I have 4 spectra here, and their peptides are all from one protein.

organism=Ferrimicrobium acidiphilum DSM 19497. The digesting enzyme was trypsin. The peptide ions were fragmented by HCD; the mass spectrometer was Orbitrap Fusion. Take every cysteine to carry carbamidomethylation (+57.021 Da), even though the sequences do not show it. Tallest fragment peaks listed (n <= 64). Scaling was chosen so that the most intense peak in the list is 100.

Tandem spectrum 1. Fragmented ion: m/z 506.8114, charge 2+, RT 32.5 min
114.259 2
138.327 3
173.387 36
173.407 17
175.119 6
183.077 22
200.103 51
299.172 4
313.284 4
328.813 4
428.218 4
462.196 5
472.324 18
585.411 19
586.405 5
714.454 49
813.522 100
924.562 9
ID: AQVELALLR
Conf.: almost certain, 99%
Fragment annotation:
175.119 y1
183.077 b2-NH3
200.103 b2
299.172 b3
428.218 b4
472.324 y4
585.411 y5
714.454 y6
813.522 y7
924.562 y8-NH3

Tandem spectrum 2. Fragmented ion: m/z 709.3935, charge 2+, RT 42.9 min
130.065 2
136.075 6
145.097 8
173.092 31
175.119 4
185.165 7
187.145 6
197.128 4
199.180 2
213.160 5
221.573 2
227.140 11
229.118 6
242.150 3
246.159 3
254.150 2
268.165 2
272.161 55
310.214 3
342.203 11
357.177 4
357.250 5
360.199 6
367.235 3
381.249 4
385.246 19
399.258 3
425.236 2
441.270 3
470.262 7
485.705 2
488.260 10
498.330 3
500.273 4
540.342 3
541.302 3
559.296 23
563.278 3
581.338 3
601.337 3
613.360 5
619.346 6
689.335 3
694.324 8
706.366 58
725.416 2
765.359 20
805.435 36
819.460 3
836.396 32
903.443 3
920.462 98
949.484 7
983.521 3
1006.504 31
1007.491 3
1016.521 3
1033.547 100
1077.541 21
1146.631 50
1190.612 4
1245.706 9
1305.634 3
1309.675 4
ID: TAVILDVFAQNAR
Conf.: almost certain, 99%
Fragment annotation:
145.097 a2
173.092 b2
175.119 y1
185.165 internal-VI-CO
213.160 internal-VI
229.118 internal-LD
246.159 y2
254.150 b3-H2O
272.161 b3
342.203 internal-ILD
357.250 a4
360.199 y3
367.235 b4-H2O
385.246 b4
441.270 internal-VILD
488.260 y4
498.330 b5
559.296 y5
613.360 b6
689.335 y6-NH3
706.366 y6
805.435 y7
903.443 y8-NH3
920.462 y8
1016.521 y9-NH3
1033.547 y9
1146.631 y10
1245.706 y11

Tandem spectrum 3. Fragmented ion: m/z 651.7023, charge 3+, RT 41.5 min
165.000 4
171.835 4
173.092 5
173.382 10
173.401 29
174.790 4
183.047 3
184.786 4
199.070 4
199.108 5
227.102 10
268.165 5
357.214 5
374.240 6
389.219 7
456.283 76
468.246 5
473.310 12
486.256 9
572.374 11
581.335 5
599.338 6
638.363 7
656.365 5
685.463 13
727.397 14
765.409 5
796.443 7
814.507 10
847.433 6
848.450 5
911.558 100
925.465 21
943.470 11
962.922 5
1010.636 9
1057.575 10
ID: ATLAEIGASEVPELVVLNK
Conf.: almost certain, 99%
Fragment annotation:
173.092 b2
199.108 internal-PE-CO
227.102 internal-PE
268.165 b3-H2O
357.214 b4
374.240 y3
456.283 y8^2
468.246 b5-H2O
473.310 y4
486.256 b5
572.374 y5
581.335 b6-H2O
599.338 b6
656.365 b7
685.463 y6
727.397 b8
814.507 y7
911.558 y8
925.465 b10-H2O
943.470 b10
1010.636 y9

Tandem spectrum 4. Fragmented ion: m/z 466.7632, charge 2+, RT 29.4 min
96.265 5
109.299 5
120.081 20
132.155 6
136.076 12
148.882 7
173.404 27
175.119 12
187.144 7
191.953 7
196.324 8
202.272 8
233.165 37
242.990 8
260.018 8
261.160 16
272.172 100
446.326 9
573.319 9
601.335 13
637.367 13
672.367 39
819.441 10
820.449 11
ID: LFATLDPR
Conf.: almost certain, 99%
Fragment annotation:
120.081 F immonium
175.119 y1
233.165 a2
261.160 b2
272.172 y2
601.335 y5
672.367 y6
819.441 y7

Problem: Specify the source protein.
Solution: GTPase HflX (hflX, A0A0D8FWB6).

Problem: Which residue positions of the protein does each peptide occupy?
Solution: TAVILDVFAQNAR (108-120), AQVELALLR (126-134), LFATLDPR (232-239), ATLAEIGASEVPELVVLNK (304-322).

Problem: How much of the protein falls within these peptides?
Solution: 49 of the 429 residues, or 11%.